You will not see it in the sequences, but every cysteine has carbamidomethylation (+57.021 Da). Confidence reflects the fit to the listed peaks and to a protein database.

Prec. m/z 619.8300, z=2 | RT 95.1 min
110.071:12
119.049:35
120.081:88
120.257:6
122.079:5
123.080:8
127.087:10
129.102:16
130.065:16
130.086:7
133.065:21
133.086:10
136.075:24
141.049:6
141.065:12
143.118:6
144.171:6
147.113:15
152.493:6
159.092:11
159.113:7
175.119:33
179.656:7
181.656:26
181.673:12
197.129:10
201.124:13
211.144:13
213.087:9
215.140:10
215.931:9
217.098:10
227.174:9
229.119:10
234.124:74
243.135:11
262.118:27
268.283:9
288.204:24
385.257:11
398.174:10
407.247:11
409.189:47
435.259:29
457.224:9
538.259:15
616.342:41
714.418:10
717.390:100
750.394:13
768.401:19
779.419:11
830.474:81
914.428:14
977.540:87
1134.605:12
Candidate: NFFLTGAAELR 99%
Modified residues: none
Theoretical neutral mass: 1237.6455 Da
Share of listed intensity explained: 54%
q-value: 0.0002
Taxon: Mycobacterium tuberculosis
Observed mass: 1237.645 Da
Peak labels:
175.119: y1
288.204: y2
616.342: y6
717.390: y7
830.474: y8
977.540: y9
262.118: b2
409.189: b3
234.124: a2
197.129: int. LT-18
215.140: int. LT
243.135: int. EL
120.081: immonium F

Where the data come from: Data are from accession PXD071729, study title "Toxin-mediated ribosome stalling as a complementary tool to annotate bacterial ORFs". The sample was obtained from Mycobacterium tuberculosis H37Rv. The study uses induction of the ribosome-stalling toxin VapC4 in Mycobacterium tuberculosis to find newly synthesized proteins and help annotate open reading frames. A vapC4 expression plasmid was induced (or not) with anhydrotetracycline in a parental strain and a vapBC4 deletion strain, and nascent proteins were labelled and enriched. Cleaved with trypsin. Instrument = Orbitrap Eclipse.